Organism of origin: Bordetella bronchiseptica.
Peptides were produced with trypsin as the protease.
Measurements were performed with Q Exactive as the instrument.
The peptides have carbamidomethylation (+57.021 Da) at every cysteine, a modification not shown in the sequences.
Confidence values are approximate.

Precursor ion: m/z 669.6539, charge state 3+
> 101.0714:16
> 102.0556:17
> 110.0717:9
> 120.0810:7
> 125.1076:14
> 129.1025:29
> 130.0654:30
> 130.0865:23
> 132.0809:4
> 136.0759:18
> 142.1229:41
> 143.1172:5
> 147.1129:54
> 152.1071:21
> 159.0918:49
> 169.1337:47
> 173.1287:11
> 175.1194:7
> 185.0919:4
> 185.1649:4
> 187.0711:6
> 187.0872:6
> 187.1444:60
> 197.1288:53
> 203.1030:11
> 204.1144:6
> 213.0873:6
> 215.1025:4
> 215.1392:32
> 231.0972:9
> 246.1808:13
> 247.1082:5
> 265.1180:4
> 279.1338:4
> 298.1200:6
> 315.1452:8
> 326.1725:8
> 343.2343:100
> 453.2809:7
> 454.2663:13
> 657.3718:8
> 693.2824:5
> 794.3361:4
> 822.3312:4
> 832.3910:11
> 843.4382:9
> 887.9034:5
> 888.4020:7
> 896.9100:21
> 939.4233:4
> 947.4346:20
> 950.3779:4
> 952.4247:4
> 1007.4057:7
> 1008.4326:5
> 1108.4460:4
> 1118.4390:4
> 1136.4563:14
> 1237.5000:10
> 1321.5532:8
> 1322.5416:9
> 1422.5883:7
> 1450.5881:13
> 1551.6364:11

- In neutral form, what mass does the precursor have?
  2005.940 Da; that is (m/z − 1.00728) times 3.

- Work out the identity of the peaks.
  147.1129: y1
246.1808: y2
343.2343: y3
657.3718: y5
843.4382: y7
832.3910: y13^2+
896.9100: y14^2+
947.4346: y15^2+
215.1392: b2
129.1025: y1-H2O
130.0865: y1-NH3
453.2809: y4-H2O
454.2663: y4-NH3
887.9034: y14-H2O^2+
888.4020: y14-NH3^2+
197.1288: b2-H2O
326.1725: b3-H2O
187.1444: a2
187.0711: int GE
203.1030: int TE-CO
213.0873: int TE-H2O
231.0972: int TE
315.1452: int WQ
101.0714: imm. Q
102.0556: imm. E
136.0759: imm. Y
159.0918: imm. W

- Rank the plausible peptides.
  LTEYERDEQGEWQPVK
Confidence in the match: near certain, 99%
Lower-ranked matches: none in contention

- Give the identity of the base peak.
  m/z 343.2343 = y3; the last 3 residues (PVK), charge 1+.

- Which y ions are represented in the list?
  y1, y2, y3, y5, y7, y13, y14 and y15.